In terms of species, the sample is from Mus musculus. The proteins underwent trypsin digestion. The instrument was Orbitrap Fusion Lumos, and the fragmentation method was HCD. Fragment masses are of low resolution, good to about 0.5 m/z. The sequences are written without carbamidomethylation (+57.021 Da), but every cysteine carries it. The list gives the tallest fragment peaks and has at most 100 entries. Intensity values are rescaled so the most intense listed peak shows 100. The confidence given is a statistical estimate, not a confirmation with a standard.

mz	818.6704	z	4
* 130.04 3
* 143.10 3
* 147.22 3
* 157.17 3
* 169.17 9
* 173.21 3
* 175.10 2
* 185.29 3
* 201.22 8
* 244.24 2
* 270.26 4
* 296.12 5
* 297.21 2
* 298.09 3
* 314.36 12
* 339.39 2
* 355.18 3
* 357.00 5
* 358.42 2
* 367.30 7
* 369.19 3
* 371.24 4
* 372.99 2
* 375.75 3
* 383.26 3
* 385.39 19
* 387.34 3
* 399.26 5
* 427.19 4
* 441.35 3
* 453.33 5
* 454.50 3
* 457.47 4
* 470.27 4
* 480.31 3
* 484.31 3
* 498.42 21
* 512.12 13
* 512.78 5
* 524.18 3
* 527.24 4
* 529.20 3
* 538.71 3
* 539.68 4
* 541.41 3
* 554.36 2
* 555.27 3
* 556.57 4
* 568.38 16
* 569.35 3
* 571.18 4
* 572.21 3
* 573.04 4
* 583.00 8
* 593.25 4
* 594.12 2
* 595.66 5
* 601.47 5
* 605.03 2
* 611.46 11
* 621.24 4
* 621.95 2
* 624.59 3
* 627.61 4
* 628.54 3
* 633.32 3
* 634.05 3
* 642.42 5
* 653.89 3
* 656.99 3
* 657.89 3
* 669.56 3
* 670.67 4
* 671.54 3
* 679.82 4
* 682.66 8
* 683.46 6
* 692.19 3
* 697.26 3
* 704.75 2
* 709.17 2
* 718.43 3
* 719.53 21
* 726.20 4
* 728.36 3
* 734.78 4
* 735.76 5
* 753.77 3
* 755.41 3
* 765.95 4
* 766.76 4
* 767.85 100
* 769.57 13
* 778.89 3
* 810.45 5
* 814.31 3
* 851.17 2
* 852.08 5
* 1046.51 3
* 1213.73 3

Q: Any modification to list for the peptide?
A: None to report.

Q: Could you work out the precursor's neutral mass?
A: 3270.652 Da, where the mass equals 4 times (m/z − 1.00728).

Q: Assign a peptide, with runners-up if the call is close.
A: EALAIIGDINTATVSTPAPPPVDDSWLQHSR - 99%

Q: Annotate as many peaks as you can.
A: y13^2+ (767.85); b5 (498.42); b4 (385.39); y15^3+ (568.38); b3 (314.36); b6 (611.46); b2 (201.22); b4-18 (367.30); y3 (399.26); a2 (173.21); y2-18 (244.24)

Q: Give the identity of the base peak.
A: Identity of m/z 767.85: y13^2+ - the last 13 residues (PPPVDDSWLQHSR), charge 2+.

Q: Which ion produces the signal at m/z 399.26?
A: The ion at m/z 399.26 is y3, corresponding to the last 3 residues (HSR), charge 1+.